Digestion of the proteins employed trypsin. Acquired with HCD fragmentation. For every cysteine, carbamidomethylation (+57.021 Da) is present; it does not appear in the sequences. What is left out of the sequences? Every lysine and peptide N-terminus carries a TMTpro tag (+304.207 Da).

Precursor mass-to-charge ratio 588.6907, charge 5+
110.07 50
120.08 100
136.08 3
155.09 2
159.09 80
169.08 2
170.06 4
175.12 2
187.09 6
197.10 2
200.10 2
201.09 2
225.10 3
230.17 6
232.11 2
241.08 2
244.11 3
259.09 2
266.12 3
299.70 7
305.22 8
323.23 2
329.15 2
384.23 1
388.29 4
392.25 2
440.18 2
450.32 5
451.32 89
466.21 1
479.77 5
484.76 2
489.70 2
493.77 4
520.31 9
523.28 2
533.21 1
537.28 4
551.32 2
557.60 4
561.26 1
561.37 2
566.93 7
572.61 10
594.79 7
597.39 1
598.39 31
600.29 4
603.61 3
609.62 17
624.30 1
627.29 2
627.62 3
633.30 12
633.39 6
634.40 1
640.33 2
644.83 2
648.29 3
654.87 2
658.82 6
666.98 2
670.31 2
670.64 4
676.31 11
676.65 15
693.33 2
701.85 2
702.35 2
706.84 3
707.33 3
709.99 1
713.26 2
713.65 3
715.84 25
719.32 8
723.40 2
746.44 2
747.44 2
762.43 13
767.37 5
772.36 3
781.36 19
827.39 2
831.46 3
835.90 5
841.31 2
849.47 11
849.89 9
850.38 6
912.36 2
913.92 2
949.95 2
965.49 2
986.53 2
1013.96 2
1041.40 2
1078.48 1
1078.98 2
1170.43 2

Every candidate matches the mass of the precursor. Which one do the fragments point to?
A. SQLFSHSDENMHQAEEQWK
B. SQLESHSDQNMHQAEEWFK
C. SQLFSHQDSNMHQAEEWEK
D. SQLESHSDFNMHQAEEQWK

SQLESHSDQNMHQAEEWFK, candidate B.

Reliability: 0.99
Peak labels:
  110.07 immonium H
  120.08 immonium F
  159.09 immonium W
  197.10 internal SH-CO
  200.10 internal QA
  201.09 internal AE
  225.10 internal SH
  241.08 internal EE-H2O
  259.09 internal EE
  266.12 internal HQ
  299.70 y2++
  305.22 tag ion
  329.15 internal QAE
  384.23 y3-NH3++
  392.25 b1
  451.32 y1
  466.21 internal HQAE
  484.76 b6-H2O++
  493.77 b6++
  520.31 b2
  537.28 b7++
  566.93 b12+++
  594.79 b8++
  598.39 y2
  609.62 b13+++
  633.30 b14+++
  633.39 b3
  658.82 b9++
  676.31 b15+++
  676.65 b15+++ isotope
  706.84 b10-H2O++
  707.33 b10-NH3++
  715.84 b10++
  719.32 b16+++
  762.43 b4
  772.36 b11-H2O++
  781.36 b11++
  831.46 b5-H2O
  849.47 b5
  849.89 b12++
  913.92 b13++
  986.53 b6
  1013.96 b15++
  1078.48 b16++
  1078.98 b16++ isotope